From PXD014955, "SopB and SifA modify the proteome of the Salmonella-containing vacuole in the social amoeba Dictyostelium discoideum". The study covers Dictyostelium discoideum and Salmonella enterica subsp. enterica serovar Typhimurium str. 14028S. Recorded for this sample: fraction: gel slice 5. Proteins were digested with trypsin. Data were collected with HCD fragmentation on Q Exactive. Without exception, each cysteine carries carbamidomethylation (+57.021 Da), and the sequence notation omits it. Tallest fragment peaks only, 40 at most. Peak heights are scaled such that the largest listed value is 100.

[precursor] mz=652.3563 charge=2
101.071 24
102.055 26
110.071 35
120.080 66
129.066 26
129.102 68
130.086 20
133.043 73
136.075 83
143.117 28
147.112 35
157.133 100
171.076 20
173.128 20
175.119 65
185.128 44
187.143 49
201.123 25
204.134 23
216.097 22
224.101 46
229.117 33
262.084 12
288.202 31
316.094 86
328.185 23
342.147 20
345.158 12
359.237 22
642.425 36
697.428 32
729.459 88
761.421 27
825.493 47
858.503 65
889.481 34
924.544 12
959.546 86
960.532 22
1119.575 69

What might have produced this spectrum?
AICTESGLLALR (0.99)

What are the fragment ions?
mz,ion
102.055,E immonium
133.043,C(cam) immonium
157.133,a(2)+
175.119,y(1)+
185.128,b(2)+
288.202,y(2)+
345.158,b(3)+
359.237,y(3)+
642.425,y(6)+
729.459,y(7)+
858.503,y(8)+
959.546,y(9)+
1119.575,y(10)+

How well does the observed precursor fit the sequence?
The calculated m/z comes out at 652.3556, for an error of +1.1 ppm.

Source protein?
26S proteasome regulatory subunit 4 homolog (psmC1, Q55BV5, Dictyostelium discoideum), residues 396 to 407.